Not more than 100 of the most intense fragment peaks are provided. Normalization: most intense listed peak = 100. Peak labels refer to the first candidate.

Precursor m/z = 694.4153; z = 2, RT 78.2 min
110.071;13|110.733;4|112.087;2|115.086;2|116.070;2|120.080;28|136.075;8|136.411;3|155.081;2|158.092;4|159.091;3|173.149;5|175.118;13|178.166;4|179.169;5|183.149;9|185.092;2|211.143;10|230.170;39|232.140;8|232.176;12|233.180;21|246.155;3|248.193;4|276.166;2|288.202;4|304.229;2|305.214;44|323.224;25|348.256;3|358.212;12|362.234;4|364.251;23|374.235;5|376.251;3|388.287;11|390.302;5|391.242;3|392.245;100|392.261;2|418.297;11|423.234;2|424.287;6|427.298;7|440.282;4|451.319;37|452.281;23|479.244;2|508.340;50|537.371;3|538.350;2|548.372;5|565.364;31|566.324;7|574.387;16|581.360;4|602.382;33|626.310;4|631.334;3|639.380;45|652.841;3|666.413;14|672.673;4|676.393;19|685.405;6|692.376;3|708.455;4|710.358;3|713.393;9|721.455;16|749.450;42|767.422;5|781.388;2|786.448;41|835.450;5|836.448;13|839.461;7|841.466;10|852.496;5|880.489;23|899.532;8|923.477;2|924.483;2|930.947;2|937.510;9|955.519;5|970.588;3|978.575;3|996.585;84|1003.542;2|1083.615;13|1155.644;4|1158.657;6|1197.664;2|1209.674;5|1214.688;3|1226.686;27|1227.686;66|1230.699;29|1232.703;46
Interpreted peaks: immonium F (120.080); internal-PL-CO (183.149); internal-PL (211.143); intact tag (305.214); internal-PLF (358.212); a1 (364.251); b1 (392.245); y1 (451.319); y2 (508.340); a3 (574.387); b3 (602.382); y3 (639.380); precursor-H2O 2+ (685.405); a4 (721.455); b4 (749.450); y4 (786.448); a5 (852.496); b5 (880.489); y5 (899.532); b6 (937.510); y6 (996.585)
Interpretation: [TMTpro]-SPLFMGK[TMTpro] (0.99)
Modifications: a TMTpro tag on the N-terminus and a TMTpro tag on K7 | Molecular formula: C52[13C]14H108N10[15N]4O15S | Share of listed intensity explained: 49% | Bonds covered: 6 of 6 | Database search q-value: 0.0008 | Organism: Homo sapiens | Measured neutral mass: 1386.816 Da

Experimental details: Material from Homo sapiens was analysed. Peptides were generated by digestion with trypsin. Fragmentation: HCD; instrument: Orbitrap Exploris 480.